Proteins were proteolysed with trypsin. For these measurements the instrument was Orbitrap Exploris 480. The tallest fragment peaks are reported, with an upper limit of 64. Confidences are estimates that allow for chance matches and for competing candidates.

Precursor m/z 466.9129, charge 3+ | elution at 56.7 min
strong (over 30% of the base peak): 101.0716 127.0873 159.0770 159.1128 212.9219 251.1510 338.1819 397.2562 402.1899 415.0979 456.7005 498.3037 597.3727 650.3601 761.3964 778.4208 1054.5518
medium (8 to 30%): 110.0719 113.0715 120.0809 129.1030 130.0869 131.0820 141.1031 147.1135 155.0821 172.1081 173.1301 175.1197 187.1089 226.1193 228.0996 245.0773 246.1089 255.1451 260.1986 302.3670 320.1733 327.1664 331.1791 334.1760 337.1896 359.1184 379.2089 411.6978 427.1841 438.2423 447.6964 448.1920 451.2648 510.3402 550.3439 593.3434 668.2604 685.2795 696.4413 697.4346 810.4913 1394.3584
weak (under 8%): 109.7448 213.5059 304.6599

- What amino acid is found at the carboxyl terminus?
  Lysine (K).

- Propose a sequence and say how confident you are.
  #1 TGSVDENVSIHLK [0.99]

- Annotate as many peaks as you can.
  [(147.1135, "y(1)"), (260.1986, "y(2)"), (397.2562, "y(3)"), (510.3402, "y(4)"), (597.3727, "y(5)"), (696.4413, "y(6)"), (810.4913, "y(7)"), (1054.5518, "y(9)"), (159.0770, "b(2)"), (246.1089, "b(3)"), (129.1030, "y(1)-H2O"), (130.0869, "y(1)-NH3"), (228.0996, "b(3)-H2O"), (327.1664, "b(4)-H2O"), (685.2795, "b(7)-H2O"), (131.0820, "a(2)"), (320.1733, "internal SIH-H2O"), (338.1819, "internal SIH"), (359.1184, "internal DEN"), (451.2648, "internal SIHL"), (110.0719, "imm H")]

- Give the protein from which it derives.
  2-oxoglutarate dehydrogenase, mitochondrial (KGD1, P20967), residues 112 to 124.

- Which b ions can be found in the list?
  b2 and b3.

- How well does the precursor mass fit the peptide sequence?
  The mass error is +1.3 ppm, as the calculated m/z is 466.9123.